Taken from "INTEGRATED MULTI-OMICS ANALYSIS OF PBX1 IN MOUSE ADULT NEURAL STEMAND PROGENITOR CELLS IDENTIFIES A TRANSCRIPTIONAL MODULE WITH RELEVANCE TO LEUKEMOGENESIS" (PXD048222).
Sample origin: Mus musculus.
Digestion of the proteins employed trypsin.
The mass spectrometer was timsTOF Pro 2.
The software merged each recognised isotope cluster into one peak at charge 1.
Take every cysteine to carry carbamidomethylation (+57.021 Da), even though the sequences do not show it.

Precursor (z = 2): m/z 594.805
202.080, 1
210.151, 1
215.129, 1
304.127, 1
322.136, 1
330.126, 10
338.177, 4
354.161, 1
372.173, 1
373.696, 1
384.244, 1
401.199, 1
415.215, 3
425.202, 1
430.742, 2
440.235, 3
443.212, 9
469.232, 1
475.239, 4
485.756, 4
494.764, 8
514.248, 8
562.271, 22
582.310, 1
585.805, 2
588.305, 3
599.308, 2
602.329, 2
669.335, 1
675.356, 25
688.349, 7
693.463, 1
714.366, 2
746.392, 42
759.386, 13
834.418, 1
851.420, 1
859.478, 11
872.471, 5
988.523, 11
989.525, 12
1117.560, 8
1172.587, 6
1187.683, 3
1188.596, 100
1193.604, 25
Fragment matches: y2 +YR (338.177), y3 +H (475.239), y4 +S (562.271), y5 +L (675.356), y6 +A (746.392), y6²⁺ (373.696), y7 +L (859.478), y8 +E (988.523), y8²⁺ (494.764), y9 +E (1117.560), b3 +AEE (330.126), b4 +L (443.212), b5 +A (514.248), b7 +LS (714.366), b8 +H (851.420), y8-H2O²⁺ (485.756), b4-H2O (425.202), a4 (415.215), prec-H2O²⁺ (585.805), prec (1188.596), EEL internal (372.173), y8+i (989.525)
Best candidate: AEELALSHYR
Estimated confidence: near certain
Matched intensity: 77%; Cleavages seen: 8 of 9; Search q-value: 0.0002; Protein match: Spermatogenesis-defective protein 39 homolog (Vipas39, Q8BGQ1); Protein positions: 248-257